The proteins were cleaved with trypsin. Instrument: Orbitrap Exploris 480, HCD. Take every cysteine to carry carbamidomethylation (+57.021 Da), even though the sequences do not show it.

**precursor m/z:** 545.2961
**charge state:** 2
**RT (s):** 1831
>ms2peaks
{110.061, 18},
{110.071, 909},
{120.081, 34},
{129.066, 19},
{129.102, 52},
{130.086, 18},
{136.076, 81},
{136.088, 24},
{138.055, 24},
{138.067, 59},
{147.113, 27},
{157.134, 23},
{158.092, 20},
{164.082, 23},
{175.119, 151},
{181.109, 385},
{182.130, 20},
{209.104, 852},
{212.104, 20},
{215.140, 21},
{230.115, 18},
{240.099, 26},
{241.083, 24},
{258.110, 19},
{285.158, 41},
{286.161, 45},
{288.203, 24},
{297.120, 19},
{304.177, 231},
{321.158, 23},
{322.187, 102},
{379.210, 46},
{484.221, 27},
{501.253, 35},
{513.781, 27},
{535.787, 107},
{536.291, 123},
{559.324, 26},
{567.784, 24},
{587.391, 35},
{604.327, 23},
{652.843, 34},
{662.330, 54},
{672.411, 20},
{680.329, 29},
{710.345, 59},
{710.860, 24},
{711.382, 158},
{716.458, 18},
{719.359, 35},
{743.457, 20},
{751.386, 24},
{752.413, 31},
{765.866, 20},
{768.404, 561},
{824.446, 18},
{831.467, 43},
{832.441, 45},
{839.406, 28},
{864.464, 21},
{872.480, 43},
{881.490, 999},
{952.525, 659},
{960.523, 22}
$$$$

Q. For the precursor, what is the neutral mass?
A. 1088.578 Da, where the mass equals 2 times (m/z − 1.00728).

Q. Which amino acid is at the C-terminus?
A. R, that is, arginine.

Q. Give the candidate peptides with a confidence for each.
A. HALGPIYYR [confident, 99%]

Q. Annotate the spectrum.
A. 881.490 is y7, 110.071 is Imm-H, 209.104 is b2, 952.525 is y8, 768.404 is y6, 181.109 is a2, 304.177 is b3-H2O, 711.382 is y5, 175.119 is y1, 536.291 is p-H2O 2+, 322.187 is b3, 136.076 is Imm-Y, 379.210 is b4, 752.413 is b7, 484.221 is y3-NH3, 321.158 is y2-NH3, 864.464 is y7-NH3, 158.092 is y1-NH3

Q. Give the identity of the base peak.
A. You are looking at y7 at m/z 881.490, which corresponds to the last 7 residues (LGPIYYR), charge 1+.

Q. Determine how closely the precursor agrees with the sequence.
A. theoretical_mz=545.2956; error=+0.9 ppm.

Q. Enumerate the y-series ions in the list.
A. y1, y5, y6, y7 and y8.

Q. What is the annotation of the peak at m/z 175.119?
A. Peak at m/z 175.119, assigned y1: the last residue (R), charge 1+.